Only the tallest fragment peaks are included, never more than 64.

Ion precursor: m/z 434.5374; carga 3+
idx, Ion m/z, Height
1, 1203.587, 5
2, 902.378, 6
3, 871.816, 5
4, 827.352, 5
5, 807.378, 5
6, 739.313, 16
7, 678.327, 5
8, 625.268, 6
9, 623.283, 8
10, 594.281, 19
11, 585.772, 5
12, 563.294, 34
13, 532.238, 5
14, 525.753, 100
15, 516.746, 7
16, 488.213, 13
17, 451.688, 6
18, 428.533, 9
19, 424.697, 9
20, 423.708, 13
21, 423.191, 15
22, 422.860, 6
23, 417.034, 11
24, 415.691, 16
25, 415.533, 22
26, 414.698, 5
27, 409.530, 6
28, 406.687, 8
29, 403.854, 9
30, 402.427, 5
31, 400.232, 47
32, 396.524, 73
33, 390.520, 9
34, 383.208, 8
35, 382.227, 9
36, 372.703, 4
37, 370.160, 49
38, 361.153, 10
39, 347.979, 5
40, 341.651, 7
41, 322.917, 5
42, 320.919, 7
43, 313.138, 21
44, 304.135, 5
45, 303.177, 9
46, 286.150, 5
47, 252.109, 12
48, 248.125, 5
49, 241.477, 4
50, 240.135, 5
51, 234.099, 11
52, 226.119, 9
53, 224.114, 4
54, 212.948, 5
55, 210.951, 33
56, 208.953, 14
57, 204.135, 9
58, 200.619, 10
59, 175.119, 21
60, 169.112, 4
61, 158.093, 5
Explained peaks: {"y1": 175.12, "y2": 303.18, "y3": 400.23, "y3++": 200.62, "y4": 563.29, "y5": 678.33, "y8++": 525.75, "y9++": 594.28, "y9+++": 396.52, "y10+++": 415.53, "b3": 252.11, "b5++": 248.13, "b7": 739.31, "b7++": 370.16, "b8": 902.38, "b8++": 451.69, "y1-NH3": 158.09, "y2-NH3": 286.15, "y3-NH3": 383.21, "y8-H2O++": 516.75, "y9-NH3++": 585.77, "b3-H2O": 234.10, "b6-NH3++": 304.14, "b7-H2O++": 361.15, "a3": 224.11, "precursor-H2O+++": 428.53, "PQ internal": 226.12, "SRED internal": 488.21}
Candidates:
* GGHSREDYPQR | 99%
Elemental formula: C53H80N20O19
Precursor error: -0.4 ppm
Explained intensity: 65%
Bond coverage: 9 of 10
From protein: Succinate dehydrogenase flavoprotein subunit (frdA, O66855)
Protein positions: 523-533
Neutral mass: 1300.590 Da

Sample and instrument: Source species: Aquifex aeolicus. Sample conditions: strain: VF5; material: cells; medium: SME mineral medium with H2/CO2 and thiosulfate; time: late exponential phase; extract: soluble fraction. Cleavage enzyme: trypsin. Instrument: Q Exactive (fragmentation by HCD).